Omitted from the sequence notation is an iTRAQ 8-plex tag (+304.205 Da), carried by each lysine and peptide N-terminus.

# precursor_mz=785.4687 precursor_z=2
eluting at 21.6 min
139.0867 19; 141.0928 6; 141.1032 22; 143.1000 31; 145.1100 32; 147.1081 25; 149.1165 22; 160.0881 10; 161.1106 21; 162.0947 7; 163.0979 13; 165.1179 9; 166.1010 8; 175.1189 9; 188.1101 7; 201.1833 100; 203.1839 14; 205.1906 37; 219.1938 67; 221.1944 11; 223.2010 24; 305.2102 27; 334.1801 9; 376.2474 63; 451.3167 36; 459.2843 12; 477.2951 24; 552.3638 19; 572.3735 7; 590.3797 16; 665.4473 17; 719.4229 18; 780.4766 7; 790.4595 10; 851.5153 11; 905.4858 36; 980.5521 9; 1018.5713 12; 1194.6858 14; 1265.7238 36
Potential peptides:
1) ATIEADITK (0.99)
Mods: only the fixed ones; Precursor error: -0.4 ppm; Share of listed intensity explained: 38%; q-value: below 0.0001; Protein's organism: Acanthochromis polyacanthus; Neutral mass: 1568.923 Da; Order taken from the database: none
Annotated peaks:
- b1, 376.2474
- b6, 905.4858
- y1, 451.3167
- intact tag, 305.2102
- b2, 477.2951
- y2, 552.3638
- b4, 719.4229
- y3, 665.4473
- b3, 590.3797
- y8, 1194.6858
- b7, 1018.5713
- b2-H2O, 459.2843
- y5, 851.5153
- b5, 790.4595
- y6, 980.5521
- b3-H2O, 572.3735
- y4, 780.4766

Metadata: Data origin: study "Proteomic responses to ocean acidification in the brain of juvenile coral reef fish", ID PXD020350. Species: Acanthochromis polyacanthus. Sample details: material: whole brain; time: juvenile, 5 weeks old; extract: protein, tryptic peptides, SCX fractionated; mixed channels: control and elevated CO2 (short-term, long-term, inter-generational) for sensitive and tolerant parental phenotypes. The peptides result from digestion with trypsin. Data acquired on Q Exactive HF.